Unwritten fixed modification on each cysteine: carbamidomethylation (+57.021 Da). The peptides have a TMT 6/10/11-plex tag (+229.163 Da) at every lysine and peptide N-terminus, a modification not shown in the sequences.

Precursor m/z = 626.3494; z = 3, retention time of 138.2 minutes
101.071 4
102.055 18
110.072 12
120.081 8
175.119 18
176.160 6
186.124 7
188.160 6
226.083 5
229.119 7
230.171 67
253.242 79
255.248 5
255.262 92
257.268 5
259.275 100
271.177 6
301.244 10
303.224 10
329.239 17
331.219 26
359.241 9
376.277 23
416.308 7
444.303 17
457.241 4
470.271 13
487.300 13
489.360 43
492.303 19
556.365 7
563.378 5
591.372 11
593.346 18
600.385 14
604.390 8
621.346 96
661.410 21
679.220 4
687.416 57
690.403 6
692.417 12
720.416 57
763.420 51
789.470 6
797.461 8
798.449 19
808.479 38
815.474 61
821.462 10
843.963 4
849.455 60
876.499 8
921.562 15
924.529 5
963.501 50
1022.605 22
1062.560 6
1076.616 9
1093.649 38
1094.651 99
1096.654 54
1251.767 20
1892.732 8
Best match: VYEVENVQSLQAIR
Probability: 99%
PTMs: only the fixed ones; Mass error: +0.3 ppm; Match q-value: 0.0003; Residues whose order the peaks leave open: A12-I13
Fragment ions:
mz,ion
101.071,imm(Q)
102.055,imm(E)
175.119,y1
230.171,tag ion
271.177,y2-NH3
301.244,a1
329.239,b1
359.241,y3
457.241,int(QSLQ)
470.271,y4-NH3
487.300,y4
492.303,b2
593.346,a3
600.385,y5
621.346,b3
687.416,y6
692.417,a4
720.416,b4
797.461,y7-H2O
798.449,y7-NH3
815.474,y7
821.462,a5
849.455,b5
963.501,b6
1062.560,b7

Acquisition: Organism of origin: Mytilus galloprovincialis. Peptides were produced with trypsin as the protease. What were the spectra measured on? LTQ Orbitrap Elite.